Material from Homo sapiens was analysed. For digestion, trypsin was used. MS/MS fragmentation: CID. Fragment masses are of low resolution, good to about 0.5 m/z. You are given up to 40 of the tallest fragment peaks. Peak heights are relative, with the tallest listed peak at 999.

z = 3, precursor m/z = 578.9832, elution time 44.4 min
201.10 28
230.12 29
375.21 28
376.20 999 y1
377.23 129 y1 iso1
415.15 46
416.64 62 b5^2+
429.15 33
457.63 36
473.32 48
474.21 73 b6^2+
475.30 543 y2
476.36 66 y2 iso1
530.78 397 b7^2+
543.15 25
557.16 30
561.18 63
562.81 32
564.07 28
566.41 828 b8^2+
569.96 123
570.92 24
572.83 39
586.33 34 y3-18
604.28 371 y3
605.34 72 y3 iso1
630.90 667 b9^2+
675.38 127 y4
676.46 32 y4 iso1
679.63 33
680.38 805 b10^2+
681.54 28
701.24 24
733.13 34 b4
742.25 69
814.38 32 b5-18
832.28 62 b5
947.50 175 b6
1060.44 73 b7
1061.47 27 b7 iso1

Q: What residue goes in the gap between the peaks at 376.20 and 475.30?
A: The distance between the peaks is 99.10, which fits the residue mass of valine (V), 99.07.

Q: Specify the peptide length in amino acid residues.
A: The peptide has 11 residues.

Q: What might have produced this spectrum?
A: (tmt)-EMQDVDLAEVK(tmt)
Match confidence: 0.99

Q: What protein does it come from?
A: Protein NDRG1 (NDRG1, Q92597), residues 4 to 14.